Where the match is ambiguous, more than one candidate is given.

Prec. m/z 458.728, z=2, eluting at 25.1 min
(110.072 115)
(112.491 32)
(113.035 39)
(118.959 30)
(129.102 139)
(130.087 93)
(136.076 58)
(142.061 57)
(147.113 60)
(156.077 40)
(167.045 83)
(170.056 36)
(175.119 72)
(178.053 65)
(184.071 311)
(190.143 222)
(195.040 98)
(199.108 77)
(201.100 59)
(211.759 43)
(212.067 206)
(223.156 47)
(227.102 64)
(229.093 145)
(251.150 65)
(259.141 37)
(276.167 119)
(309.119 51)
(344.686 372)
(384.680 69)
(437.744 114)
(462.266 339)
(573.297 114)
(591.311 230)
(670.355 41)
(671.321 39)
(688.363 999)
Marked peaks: 175.119: y1 +R, 276.167: y2 +T, 462.266: y4 +SV, 591.311: y5 +E, 688.363: y6 +P, 344.686: y6^2+, 229.093: b2 +NN, 259.141: y2-NH3, 573.297: y5-H2O, 670.355: y6-H2O, 212.067: b2-NH3, 309.119: b3-NH3, 201.100: a2, 199.108: int(PE-CO), 227.102: int(PE)
Candidate peptides:
1) NNPESVTR	99%
Modified residues: none | Formula: C36H61N13O15 | Calculated mass: 915.4410 Da | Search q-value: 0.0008 | Precursor neutral mass: 915.441 Da | Residues the ladder does not order: S5-V6

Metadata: Protein cleavage by trypsin. The spectra come from Q Exactive, and fragmentation was by HCD.